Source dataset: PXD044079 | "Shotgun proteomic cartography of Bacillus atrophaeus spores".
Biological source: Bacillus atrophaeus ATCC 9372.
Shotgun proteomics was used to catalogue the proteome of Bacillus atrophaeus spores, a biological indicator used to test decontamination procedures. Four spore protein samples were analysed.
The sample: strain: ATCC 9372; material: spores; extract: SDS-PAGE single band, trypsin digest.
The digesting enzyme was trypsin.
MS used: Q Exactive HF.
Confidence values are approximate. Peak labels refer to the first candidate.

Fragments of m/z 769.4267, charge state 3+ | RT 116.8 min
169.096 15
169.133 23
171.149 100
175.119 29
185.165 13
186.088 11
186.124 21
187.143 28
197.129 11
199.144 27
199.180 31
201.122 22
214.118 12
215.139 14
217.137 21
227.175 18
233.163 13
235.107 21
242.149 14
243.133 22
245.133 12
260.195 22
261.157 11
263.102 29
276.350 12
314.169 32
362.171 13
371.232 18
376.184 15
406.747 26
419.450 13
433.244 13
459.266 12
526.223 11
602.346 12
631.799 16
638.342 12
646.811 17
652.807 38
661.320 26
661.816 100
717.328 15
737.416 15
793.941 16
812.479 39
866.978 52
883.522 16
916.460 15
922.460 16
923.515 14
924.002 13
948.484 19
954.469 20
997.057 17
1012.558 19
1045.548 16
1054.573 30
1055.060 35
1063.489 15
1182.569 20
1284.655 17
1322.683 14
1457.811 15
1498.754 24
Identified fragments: 260.20 = y2, 1457.81 = y13, 866.98 = y15^2, 923.52 = y16^2, 997.06 = y17^2, 1054.57 = y18^2, 199.14 = b2, 314.17 = b3, 371.23 = y3-18, 883.52 = y8-17, 1045.55 = y18-18^2, 171.15 = a2, 362.17 = internal-VDF, 376.18 = internal-DFI
Candidate peptides:
- VVDFIFQNDISKDVALIEIK, 0.90
PTMs: none
Molecular formula: C107H172N24O32
Monoisotopic mass: 2305.2569 Da
Intensity explained: 28%
Bond coverage: 6 of 19
Measured neutral mass: 2305.258 Da
Probably co-isolated: IAVGPEAVGC(+57.02)IDIEAPIIDNLK/3 at m/z 769.75, with 602.35 = y5, 737.42 = b8, 812.48 = y7, 954.47 = b10, 1012.56 = y9